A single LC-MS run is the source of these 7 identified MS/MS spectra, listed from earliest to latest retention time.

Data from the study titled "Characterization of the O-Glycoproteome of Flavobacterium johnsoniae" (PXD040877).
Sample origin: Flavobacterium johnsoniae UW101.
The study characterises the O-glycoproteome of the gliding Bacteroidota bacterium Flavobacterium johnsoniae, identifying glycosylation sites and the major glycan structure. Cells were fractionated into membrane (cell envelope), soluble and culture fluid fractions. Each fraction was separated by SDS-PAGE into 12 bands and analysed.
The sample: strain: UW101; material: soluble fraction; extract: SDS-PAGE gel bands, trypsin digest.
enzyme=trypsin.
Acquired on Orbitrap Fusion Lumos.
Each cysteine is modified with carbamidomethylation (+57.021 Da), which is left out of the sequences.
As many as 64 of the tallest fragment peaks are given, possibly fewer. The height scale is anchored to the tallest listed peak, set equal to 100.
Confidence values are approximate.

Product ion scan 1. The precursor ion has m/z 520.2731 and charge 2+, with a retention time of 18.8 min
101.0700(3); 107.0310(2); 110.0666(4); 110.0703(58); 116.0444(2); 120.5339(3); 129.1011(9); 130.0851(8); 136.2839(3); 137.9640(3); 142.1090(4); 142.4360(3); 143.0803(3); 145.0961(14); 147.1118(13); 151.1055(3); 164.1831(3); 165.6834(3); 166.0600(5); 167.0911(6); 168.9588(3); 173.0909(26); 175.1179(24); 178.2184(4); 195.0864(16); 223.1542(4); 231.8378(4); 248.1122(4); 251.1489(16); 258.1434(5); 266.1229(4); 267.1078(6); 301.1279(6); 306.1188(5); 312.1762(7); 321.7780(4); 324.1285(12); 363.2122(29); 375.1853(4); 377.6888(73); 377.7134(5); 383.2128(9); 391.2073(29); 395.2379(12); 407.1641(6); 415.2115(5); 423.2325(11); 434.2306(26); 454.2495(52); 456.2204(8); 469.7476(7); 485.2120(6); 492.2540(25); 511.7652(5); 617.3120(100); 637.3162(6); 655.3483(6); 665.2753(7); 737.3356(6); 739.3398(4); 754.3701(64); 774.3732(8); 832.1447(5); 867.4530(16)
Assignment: TALHYAAHR
Confidence: 99%
Other candidates: none in contention
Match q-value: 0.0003
Taxon: Flavobacterium johnsoniae
Peak assignments: y1 +R (175.1179), y2 +H (312.1762), y3 +A (383.2128), y4 +A (454.2495), y5 +Y (617.3120), y6 +H (754.3701), y6^2 (377.6888), y7 +L (867.4530), y7^2 (434.2306), y8^2 +A (469.7476), b2 +TA (173.0909), b4 +LH (423.2325), a2 (145.0961), a4 (395.2379), int. AA (143.0803), int. LH-28 (223.1542), int. LH (251.1489), int. HY (301.1279), immonium H (110.0703)
Likely co-fragmented peptide: GAHHFDVEK (2+, m/z 520.25): y1 (147.1118), b3 (266.1229), y5 (637.3162), b6 (665.2753), y6 (774.3732)

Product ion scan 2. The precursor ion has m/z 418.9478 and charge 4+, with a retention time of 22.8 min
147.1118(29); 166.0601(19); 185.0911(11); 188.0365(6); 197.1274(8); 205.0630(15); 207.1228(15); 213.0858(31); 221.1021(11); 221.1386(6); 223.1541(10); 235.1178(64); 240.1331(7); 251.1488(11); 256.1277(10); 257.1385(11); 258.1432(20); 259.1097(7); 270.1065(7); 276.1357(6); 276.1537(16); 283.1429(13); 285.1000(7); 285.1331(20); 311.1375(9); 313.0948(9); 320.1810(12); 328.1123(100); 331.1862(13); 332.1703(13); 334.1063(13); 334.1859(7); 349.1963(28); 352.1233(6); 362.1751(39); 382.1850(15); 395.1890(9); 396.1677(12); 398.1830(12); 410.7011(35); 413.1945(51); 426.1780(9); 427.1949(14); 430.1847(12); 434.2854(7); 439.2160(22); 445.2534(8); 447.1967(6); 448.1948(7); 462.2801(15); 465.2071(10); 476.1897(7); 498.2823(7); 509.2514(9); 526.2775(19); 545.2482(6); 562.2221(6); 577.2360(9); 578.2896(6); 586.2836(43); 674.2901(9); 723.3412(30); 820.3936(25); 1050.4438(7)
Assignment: KM[Oxidation]HIPDDPHFYEK
Confidence: 99%
Other candidates: none in contention
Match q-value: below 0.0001
Taxon: Flavobacterium johnsoniae
Peak assignments: y1 +K (147.1118), y2 +E (276.1537), y3 +Y (439.2160), y4 +F (586.2836), y5 +H (723.3412), y5^2 (362.1751), y6 +P (820.3936), y6^2 (410.7011), y8 +DD (1050.4438), b2 +KM[Oxidation] (276.1357), b3 +H (413.1945), b4 +I (526.2775), b7^2 +PDD (427.1949), b7^3 (285.1331), y2-18 (258.1432), b2-17 (259.1097), b3-64 (349.1963), b3-17 (396.1677), b4-64 (462.2801), b4-17 (509.2514), a4 (498.2823), int. PDD (328.1123), int. PHF (382.1850), int. M[Oxidation]HI (398.1830), int. HFY (448.1948), int. PHFY (545.2482), int. PDDPH (562.2221), int. HFYE (577.2360), int. PHFYE (674.2901)

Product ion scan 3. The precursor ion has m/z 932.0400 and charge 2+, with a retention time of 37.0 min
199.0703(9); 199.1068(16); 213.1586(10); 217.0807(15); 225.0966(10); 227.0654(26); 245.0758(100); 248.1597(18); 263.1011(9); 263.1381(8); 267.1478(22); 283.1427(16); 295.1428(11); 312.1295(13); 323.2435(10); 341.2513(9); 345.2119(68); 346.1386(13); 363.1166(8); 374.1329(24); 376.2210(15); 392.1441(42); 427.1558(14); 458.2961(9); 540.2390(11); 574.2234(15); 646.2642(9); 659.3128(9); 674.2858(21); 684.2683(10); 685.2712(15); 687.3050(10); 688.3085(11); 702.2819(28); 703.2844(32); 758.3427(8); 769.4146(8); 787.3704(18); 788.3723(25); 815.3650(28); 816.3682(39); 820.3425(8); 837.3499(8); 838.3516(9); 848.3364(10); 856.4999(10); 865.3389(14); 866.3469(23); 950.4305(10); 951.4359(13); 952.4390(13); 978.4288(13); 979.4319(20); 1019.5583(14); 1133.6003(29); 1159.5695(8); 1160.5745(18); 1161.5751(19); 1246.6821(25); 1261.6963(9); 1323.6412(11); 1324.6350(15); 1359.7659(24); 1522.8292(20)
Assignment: KLVYLINYQNVILNR
Confidence: 90%
Other candidates: none in contention
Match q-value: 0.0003
Taxon: Flavobacterium johnsoniae
Peak assignments: y7 (856.4999), y8 +Y (1019.5583), y9 +N (1133.6003), y10 +I (1246.6821), y11 +L (1359.7659), y12 +Y (1522.8292), b3 +KLV (341.2513), b3-18 (323.2435)
Likely co-fragmented peptide: EDFFYGAFDSSHIPTK (2+, m/z 930.92): b2 (245.0758), y2 (248.1597), y3 (345.2119), b3 (392.1441), y4 (458.2961), y7 (769.4146), y11 (1159.5695)

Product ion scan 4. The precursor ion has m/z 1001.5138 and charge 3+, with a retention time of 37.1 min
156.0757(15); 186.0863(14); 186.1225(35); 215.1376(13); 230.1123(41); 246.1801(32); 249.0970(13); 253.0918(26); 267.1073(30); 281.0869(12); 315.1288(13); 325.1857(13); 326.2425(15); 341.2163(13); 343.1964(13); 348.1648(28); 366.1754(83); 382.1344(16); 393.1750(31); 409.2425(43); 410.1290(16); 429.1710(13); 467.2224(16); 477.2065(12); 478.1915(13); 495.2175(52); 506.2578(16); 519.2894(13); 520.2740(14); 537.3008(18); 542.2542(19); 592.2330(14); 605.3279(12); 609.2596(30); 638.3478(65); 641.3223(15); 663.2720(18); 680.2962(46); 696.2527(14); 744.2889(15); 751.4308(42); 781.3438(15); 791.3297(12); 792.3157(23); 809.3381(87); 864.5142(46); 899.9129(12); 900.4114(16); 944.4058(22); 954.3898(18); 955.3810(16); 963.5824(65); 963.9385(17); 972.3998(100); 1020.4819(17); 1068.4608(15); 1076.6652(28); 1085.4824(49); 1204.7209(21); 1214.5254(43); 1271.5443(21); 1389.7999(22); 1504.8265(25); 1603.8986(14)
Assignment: LDHENAEYIEGKVDGQQIVIITQYVK
Confidence: 99%
Other candidates: none in contention
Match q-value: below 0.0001
Taxon: Flavobacterium johnsoniae
Peak assignments: y2 +VK (246.1801), y3 +Y (409.2425), y4 +Q (537.3008), y5 +T (638.3478), y6 +I (751.4308), y7 +I (864.5142), y8 +V (963.5824), y9 +I (1076.6652), y10 +Q (1204.7209), y12 +GQ (1389.7999), y13 +D (1504.8265), y14 +V (1603.8986), b3 +LDH (366.1754), b4 +E (495.2175), b5 +N (609.2596), b6 +A (680.2962), b7 +E (809.3381), b8 +Y (972.3998), b9 +I (1085.4824), b10 +E (1214.5254), b11 +G (1271.5443), b16^2 (899.9129), b17^2 +Q (963.9385), b18^2 +I (1020.4819), y4-18 (519.2894), y4-17 (520.2740), b3-18 (348.1648), b4-18 (477.2065), b5-17 (592.2330), b6-17 (663.2720), b7-18 (791.3297), b7-17 (792.3157), b8-18 (954.3898), b8-17 (955.3810), b8-17^2 (478.1915), b9-17 (1068.4608), a4 (467.2224), a7 (781.3438), a8 (944.4058), int. NA (186.0863), int. GK (186.1225), int. IT (215.1376), int. TQ (230.1123), int. HE-18 (249.0970), int. DH (253.0918), int. HE (267.1073), int. ENA (315.1288), int. IVI (326.2425), int. QIV (341.2163), int. KVD (343.1964), int. DHE (382.1344), int. TQY (393.1750), int. DGQQ (429.1710), int. ITQY (506.2578), b16^2 iso1 (900.4114)

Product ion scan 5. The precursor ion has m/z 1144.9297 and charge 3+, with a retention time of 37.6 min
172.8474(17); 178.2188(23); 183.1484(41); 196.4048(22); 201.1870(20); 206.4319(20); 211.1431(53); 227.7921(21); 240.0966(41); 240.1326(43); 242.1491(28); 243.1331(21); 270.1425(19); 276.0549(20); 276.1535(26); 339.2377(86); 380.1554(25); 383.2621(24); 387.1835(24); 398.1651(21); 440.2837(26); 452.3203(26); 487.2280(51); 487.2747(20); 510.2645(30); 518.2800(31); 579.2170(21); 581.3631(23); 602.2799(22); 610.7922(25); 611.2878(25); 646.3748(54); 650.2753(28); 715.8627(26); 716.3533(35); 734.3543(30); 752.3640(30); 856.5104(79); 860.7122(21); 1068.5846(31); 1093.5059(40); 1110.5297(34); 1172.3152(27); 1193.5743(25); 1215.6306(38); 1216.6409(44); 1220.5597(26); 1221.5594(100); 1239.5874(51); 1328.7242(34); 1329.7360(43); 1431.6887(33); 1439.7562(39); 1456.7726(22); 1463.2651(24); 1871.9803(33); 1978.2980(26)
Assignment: QQASISHPFNQPLLSSGALQIEETPIKIEKE
Confidence: 90%
Other candidates: none in contention
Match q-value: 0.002
Taxon: Flavobacterium johnsoniae
Peak assignments: y2 +KE (276.1535), y4 +IE (518.2800), y5 +K (646.3748), y7 +PI (856.5104), y10 +EET (1215.6306), y11 +I (1328.7242), y12 +Q (1456.7726), y17 (1871.9803), b7 (752.3640), b10 +PFN (1110.5297), y3-18 (387.1835), y9-18 (1068.5846), y12-17 (1439.7562), b2-17 (240.0966), b4-17 (398.1651), b5-18 (510.2645), b7-18 (734.3543), b10-17 (1093.5059), b11-18 (1220.5597), b11-17 (1221.5594), b11-18^2 (610.7922), b11-17^2 (611.2878), b13-17 (1431.6887), b13-18^2 (715.8627), b13-17^2 (716.3533), int. PL-28 (183.1484), int. PL (211.1431), int. LQ (242.1491), int. IE (243.1331), int. PIK (339.2377), int. TPIK (440.2837), int. PIKI (452.3203), int. PFNQ (487.2280), int. PIKIE (581.3631), y10 iso1 (1216.6409), y11 iso1 (1329.7360)

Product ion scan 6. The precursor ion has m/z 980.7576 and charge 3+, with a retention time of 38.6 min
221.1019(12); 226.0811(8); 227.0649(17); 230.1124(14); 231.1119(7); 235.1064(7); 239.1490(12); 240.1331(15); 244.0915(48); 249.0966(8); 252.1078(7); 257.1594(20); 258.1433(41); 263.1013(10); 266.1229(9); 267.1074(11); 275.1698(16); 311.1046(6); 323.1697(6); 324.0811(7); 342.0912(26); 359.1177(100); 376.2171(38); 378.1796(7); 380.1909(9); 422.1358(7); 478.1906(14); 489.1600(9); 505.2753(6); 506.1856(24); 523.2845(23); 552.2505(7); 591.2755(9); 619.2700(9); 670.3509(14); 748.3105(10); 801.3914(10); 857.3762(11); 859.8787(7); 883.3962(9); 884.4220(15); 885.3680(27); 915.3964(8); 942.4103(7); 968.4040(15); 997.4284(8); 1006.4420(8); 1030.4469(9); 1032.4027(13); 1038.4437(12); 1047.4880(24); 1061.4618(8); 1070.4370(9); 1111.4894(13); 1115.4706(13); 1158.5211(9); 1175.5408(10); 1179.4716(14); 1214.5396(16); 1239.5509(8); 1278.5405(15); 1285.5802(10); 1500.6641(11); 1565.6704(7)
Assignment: DQDFLEHM[Oxidation]FVATNHQYM[Oxidation]MFFTQK
Confidence: 98%
Other candidates: none in contention
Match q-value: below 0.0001
Taxon: Flavobacterium johnsoniae
Peak assignments: y2 +QK (275.1698), y3 +T (376.2171), y4 +F (523.2845), y5 +F (670.3509), y6 +M (801.3914), y8 +YM[Oxidation] (1111.4894), y9 +Q (1239.5509), b2 +DQ (244.0915), b3 +D (359.1177), b4 +F (506.1856), b5 +L (619.2700), b6 +E (748.3105), b7 +H (885.3680), b8 +M[Oxidation] (1032.4027), b9 +F (1179.4716), b10 +V (1278.5405), b15^2 (915.3964), b17^2 +YM[Oxidation] (1070.4370), y2-18 (257.1594), y2-17 (258.1433), y4-18 (505.2753), y8-64 (1047.4880), b2-18 (226.0811), b2-17 (227.0649), b3-17 (342.0912), b4-17 (489.1600), b8-64 (968.4040), b9-64 (1115.4706), b10-64 (1214.5396), b11-64 (1285.5802), b13-64 (1500.6641), a4 (478.1906), a5 (591.2755), a7 (857.3762), int. TQ (230.1124), int. DF-28 (235.1064), int. EH-18 (249.0966), int. NH (252.1078), int. DF (263.1013), int. HQ (266.1229), int. EH (267.1074), int. YM[Oxidation] (311.1046), int. LEH (380.1909)

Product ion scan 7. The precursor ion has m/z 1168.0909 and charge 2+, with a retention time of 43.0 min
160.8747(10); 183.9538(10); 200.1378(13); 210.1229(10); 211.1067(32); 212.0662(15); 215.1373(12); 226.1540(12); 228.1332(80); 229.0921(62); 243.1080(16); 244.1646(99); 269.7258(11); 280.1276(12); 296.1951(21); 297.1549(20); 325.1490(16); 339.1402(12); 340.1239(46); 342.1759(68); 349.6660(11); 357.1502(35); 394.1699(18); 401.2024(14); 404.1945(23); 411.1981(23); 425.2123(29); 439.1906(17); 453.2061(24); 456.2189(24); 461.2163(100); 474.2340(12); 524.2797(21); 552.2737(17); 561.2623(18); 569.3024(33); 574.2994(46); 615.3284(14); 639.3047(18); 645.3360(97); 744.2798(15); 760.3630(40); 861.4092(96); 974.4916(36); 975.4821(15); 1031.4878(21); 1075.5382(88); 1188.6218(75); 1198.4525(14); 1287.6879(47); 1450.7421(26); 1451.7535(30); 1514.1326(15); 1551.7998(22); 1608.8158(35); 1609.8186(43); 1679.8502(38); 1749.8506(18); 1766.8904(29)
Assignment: VQNNLSAGTYVITITDALGCPK
Confidence: 99%
Other candidates: none in contention
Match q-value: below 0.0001
Taxon: Flavobacterium johnsoniae
Peak assignments: y2 +PK (244.1646), y3 +C (404.1945), y4 +G (461.2163), y5 +L (574.2994), y6 +A (645.3360), y7 +D (760.3630), y8 +T (861.4092), y9 +I (974.4916), y10 +T (1075.5382), y11 +I (1188.6218), y12 +V (1287.6879), y13 +Y (1450.7421), y14 +T (1551.7998), y15 +G (1608.8158), y16 +A (1679.8502), y17 +S (1766.8904), b2 +VQ (228.1332), b3 +N (342.1759), b4 +N (456.2189), b5 +L (569.3024), y2-18 (226.1540), y17-17 (1749.8506), b2-18 (210.1229), b2-17 (211.1067), b3-17 (325.1490), b4-17 (439.1906), b5-17 (552.2737), b6-17 (639.3047), a2 (200.1378), int. IT (215.1373), int. NN (229.0921), int. QN (243.1080), int. QNN (357.1502), int. ITDA (401.2024), y13 iso1 (1451.7535), y15 iso1 (1609.8186)